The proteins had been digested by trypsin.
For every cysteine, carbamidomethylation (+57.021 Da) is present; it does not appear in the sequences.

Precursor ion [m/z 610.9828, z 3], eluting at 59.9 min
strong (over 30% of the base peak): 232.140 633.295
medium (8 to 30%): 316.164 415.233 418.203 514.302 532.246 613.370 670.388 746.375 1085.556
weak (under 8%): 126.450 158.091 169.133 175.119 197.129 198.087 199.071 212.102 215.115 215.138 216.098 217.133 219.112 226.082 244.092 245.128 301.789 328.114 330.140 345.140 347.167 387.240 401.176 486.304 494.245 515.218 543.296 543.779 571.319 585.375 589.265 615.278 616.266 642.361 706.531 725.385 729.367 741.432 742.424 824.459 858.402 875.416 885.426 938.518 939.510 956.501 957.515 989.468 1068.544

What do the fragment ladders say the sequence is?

For precursor m/z 610.9828 and charge 3+: neutral mass 1829.927 Da.

The y ladder begins at 19.018 (water plus a proton) and is read from the C-terminus:
y1 175.119: +156.101 = R
y2 232.140: +57.021 = G
y3 347.167: +115.027 = D
y4 418.203: +71.036 = A
y5 532.246: +114.043 = N
y6 633.295: +101.049 = T
y7 746.375: +113.080 = L/I
y8 875.416: +129.041 = E
y9 989.468: +114.052 = N
Intact peptide (MH+) less the final y ion: 841.47 = an unread stretch

b series | from N-terminus | start H+ (1.007):
b2 197.129: +196.122 = possibly P + V
b4 415.233: +218.104 = possibly A + F
b5 514.302: +99.069 = V
b6 613.370: +99.068 = V
b7 670.388: +57.018 = G
b8 741.432: +71.044 = A
b? 1085.556: +344.124 = an unread stretch

b 741.432 plus y 989.468 differs from the neutral mass plus two protons by 101.04 = T

Combined: <196.122><218.104>VVGATNELTNADGR. These steps give only the mass of each gap. L is written for L/I.

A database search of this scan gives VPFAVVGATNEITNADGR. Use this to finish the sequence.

VP weighs 196.121, for the gap of 196.122.
FA weighs 218.106, for the gap of 218.104.
Calculated mass 1829.927 Da; observed 1829.927 Da.

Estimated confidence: 99%
Peak assignments: 158.091 is y1-NH3 | 169.133 is a2 | 175.119 is y1 | 197.129 is b2 | 198.087 is int TN-H2O | 215.115 is y2-NH3 | 215.138 is int IT | 216.098 is int TN | 217.133 is int PF-CO | 219.112 is int FA | 226.082 is int NE-H2O | 232.140 is y2 | 244.092 is int NE | 245.128 is int PF | 316.164 is int PFA | 330.140 is y3-NH3 | 345.140 is int TNE | 347.167 is y3 | 387.240 is a4 | 401.176 is y4-NH3 | 415.233 is b4 | 418.203 is y4 | 486.304 is a5 | 514.302 is b5 | 515.218 is y5-NH3 | 532.246 is y5 | 571.319 is int PFAVVG | 585.375 is a6 | 613.370 is b6 | 615.278 is y6-H2O | 616.266 is y6-NH3 | 633.295 is y6 | 670.388 is b7 | 741.432 is b8 | 746.375 is y7 | 824.459 is b9-H2O | 858.402 is y8-NH3 | 875.416 is y8 | 938.518 is b10-H2O | 989.468 is y9 | 1068.544 is b11-NH3 | 1085.556 is b11